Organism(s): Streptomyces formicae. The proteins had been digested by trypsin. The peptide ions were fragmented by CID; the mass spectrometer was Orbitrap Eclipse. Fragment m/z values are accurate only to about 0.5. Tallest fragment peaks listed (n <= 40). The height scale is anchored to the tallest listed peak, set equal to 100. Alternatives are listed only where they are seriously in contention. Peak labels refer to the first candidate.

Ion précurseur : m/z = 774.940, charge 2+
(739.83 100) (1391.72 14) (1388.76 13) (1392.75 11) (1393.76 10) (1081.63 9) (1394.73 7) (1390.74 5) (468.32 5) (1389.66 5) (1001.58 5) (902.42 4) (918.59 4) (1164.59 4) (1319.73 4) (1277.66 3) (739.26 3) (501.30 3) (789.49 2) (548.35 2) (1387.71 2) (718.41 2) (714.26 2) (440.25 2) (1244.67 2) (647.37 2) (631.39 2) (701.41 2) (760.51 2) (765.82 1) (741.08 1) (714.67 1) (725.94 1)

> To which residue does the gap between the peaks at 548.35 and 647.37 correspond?
Spacing 99.02 -> valine (V), residue mass 99.07.

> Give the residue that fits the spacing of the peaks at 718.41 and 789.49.
Difference 71.08, in line with alanine (A) (residue mass 71.04).

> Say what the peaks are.
548.35 [y(4)] | 647.37 [y(5) +V] | 760.51 [y(6) +L] | 918.59 [y(8) +SA] | 1081.63 [y(9) +Y] | 468.32 [b(1) +(tmtpro)-Y] | 631.39 [b(2) +Y] | 718.41 [b(3) +S] | 789.49 [b(4) +A] | 902.42 [b(5) +L] | 1001.58 [b(6) +V] | 1164.59 [b(7) +Y] | 1277.66 [b(8) +L] | 440.25 [a(1)]

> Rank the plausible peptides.
* (tmtpro)-YYSALVYLPR: very high

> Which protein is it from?
NAD-glutamate dehydrogenase (J4032_31900, A0ABY3WY78), residues 454 to 463; number of other genes with the same peptide: 1.

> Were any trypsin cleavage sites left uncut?
None present.

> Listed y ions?
y4, y5, y6, y8 and y9.